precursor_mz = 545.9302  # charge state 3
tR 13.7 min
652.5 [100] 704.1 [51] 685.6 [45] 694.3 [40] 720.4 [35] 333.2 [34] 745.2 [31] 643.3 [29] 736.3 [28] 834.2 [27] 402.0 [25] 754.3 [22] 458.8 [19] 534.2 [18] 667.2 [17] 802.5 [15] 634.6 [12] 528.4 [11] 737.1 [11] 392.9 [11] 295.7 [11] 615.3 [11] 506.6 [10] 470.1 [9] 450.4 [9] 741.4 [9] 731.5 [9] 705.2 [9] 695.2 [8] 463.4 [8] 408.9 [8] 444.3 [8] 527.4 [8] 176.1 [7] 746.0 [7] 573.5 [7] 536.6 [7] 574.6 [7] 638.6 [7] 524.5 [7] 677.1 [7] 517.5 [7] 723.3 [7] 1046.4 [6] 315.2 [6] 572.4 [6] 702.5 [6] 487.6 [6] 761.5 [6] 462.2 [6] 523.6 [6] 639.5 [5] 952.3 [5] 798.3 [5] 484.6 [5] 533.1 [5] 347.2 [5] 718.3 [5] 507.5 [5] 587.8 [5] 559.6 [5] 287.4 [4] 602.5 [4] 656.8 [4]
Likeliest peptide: FTGREENPDKEWK
Confidence in the match: 99%
Explained intensity: 50%
Bond coverage: 5 of 12
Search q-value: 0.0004
Observed mass: 1634.769 Da
Order taken from the database: F1-T2, G3-E6, P8-D9, K10-E11, W12-K13
Ion assignments: 295.7 (y4^2+), 315.2 (y2-18), 333.2 (y2), 402.0 (y6^2+), 458.8 (y7^2+), 463.4 (y11^3+), 572.4 (y4-18), 643.3 (b11-18^2+), 652.5 (b11^2+), 685.6 (y11-18^2+), 694.3 (y11^2+), 720.4 (b6), 745.2 (y12^2+ or b12^2+), 802.5 (y6), 834.2 (b7), 1046.4 (b9)

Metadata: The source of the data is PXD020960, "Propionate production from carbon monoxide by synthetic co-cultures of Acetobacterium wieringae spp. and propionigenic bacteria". The study's record names Acetobacterium wieringae and Anaerotignum neopropionicum DSM 3847. Sample details: strain: Acetobacterium wieringae strain JM + Anaerotignum neopropionicum DSM 3847; material: cell pellet; treatment: carbon monoxide with 20 mM acetate; medium: basal medium with 1 mM formate, 0.1 g/L yeast extract, 20 mM acetate, CO/N2/CO2 (50:30:20) headspace; time: day 4; extract: SDS lysate, in-gel trypsin digest; fraction: gel slice 2. The enzyme used for digestion was trypsin. Instrument used: LTQ Orbitrap. Fragmentation used: CID. Fragments were measured at unit resolution, so match them within 0.5 m/z.